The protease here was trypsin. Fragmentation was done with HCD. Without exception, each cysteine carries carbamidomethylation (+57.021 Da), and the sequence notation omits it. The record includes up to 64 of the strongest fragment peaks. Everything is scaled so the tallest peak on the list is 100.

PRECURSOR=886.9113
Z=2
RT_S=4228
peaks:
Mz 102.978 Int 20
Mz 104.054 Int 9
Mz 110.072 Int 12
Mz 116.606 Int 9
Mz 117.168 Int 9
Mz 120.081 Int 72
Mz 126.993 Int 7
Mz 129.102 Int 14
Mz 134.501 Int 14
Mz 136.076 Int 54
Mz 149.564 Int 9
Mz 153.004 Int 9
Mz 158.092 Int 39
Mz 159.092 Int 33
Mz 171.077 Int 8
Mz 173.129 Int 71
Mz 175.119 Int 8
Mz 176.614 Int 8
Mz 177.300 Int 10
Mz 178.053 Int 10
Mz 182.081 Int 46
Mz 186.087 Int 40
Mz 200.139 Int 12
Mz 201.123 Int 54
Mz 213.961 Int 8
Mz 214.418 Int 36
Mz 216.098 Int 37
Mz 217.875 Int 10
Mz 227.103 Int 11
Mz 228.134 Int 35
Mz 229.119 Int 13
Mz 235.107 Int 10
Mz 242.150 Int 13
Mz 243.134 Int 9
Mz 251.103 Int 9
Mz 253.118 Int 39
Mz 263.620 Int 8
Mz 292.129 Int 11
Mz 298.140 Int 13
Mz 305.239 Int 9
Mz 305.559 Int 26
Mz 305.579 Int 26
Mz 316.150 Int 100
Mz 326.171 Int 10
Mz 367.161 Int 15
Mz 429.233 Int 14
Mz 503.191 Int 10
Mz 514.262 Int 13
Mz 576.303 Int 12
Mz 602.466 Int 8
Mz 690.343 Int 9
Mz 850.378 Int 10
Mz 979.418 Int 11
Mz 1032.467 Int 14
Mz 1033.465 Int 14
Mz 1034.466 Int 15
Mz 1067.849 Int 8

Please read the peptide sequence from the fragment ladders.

The precursor at m/z 886.9113, charge 2+, has a neutral mass of 1771.808 Da.

From the C-terminus, the y series, with water plus one proton (19.018) as its origin:
y1 182.081: +163.063 = Y
y2 253.118: +71.037 = A
y3 367.161: +114.043 = N
From the end of the y ladder to the whole peptide (MH+): 1405.65 = residues left unassigned

The b series goes from the N-terminus, and its starting value is a proton (1.007):
b2 201.123: +200.116 = a gap that may be L/I + S, or T + V (this step gives no order)
b3 316.150: +115.027 = D
b4 429.233: +113.083 = L/I
b5 576.303: +147.070 = F
b6 690.343: +114.040 = N
b7 850.378: +160.035 = C(+57.02)
b8 979.418: +129.040 = E

b 979.418 plus y 367.161 differs from the neutral mass plus two protons by 427.24 = residues left unassigned

The steps fix [200.116]DLFNCE[427.24]NAY, where a mass stands for residues that they leave open. I and L are not distinguished.

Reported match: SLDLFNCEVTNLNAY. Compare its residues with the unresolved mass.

200.116 = SL (calculated 200.116)
427.24 = VTNL (calculated 427.243)
The whole peptide comes to 1771.809 Da, against 1771.808 measured.

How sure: high, 99%
Fragment assignments:
  120.081 imm F
  136.076 imm Y
  158.092 internal NA-CO
  173.129 a2
  182.081 y1
  186.087 internal NA
  200.139 internal NL-CO
  201.123 b2
  216.098 internal TN
  228.134 internal NL
  229.119 internal LD
  235.107 y2-H2O
  253.118 y2
  298.140 b3-H2O
  316.150 b3
  367.161 y3
  429.233 b4
  503.191 internal NCEV
  576.303 b5
  690.343 b6
  850.378 b7
  979.418 b8